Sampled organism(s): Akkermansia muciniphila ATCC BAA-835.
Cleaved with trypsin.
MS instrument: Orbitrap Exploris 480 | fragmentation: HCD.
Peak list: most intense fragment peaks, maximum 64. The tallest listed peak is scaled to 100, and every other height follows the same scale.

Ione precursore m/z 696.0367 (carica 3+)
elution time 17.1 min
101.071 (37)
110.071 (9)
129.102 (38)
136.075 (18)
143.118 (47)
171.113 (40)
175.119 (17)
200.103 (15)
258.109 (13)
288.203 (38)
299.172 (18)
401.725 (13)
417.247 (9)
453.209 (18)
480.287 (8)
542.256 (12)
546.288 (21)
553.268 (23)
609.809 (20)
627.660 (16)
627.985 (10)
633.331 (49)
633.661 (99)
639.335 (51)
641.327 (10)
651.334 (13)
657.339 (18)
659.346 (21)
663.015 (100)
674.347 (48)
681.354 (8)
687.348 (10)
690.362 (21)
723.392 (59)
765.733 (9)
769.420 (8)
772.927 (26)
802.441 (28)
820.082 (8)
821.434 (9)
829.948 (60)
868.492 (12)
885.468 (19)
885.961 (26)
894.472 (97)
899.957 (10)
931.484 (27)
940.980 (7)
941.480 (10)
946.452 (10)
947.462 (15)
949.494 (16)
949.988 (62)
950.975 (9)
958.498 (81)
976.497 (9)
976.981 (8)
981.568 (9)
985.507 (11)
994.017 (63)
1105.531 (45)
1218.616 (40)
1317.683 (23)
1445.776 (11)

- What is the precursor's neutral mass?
  2085.088 Da; that is (m/z − 1.00728) times 3.

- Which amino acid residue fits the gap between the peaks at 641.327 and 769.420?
  They sit 128.093 apart, and that matches lysine (K) (residue mass 128.095).

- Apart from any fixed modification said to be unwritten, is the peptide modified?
  Yep: propionamide on C10.

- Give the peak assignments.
  663.015 [y16^3], 894.472 [y14^2], 958.498 [y15^2], 994.017 [y16^2], 949.988 [y15-17^2], 829.948 [y13^2], 723.392 [y11^2], 639.335 [y15^3], 674.347 [y5], 143.118 [a2], 1105.531 [y8], 171.113 [b2], 1218.616 [y9], 288.203 [y2], 101.071 [Q immonium], 802.441 [y6], 931.484 [y7], 885.961 [y14-17^2], 772.927 [y12^2], 553.268 [y8^2], 1317.683 [y10], 659.346 [y10^2], 690.362 [precursor-17^3], 546.288 [y4], 609.809 [y9^2], 885.468 [y14-18^2], 299.172 [b3], 175.119 [y1], 949.494 [y15-18^2], 200.103 [AQ internal], 401.725 [y6^2], 258.109 [QE internal], 542.256 [b5], 868.492 [b8], 1445.776 [y11], 985.507 [y16-17^2], 899.957 [b15^2], 641.327 [b6], 981.568 [b9], 417.247 [y3], 821.434 [y13-17^2], 769.420 [b7]

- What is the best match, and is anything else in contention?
  VAQENVKVIC(+71.04)EKQEELR 90%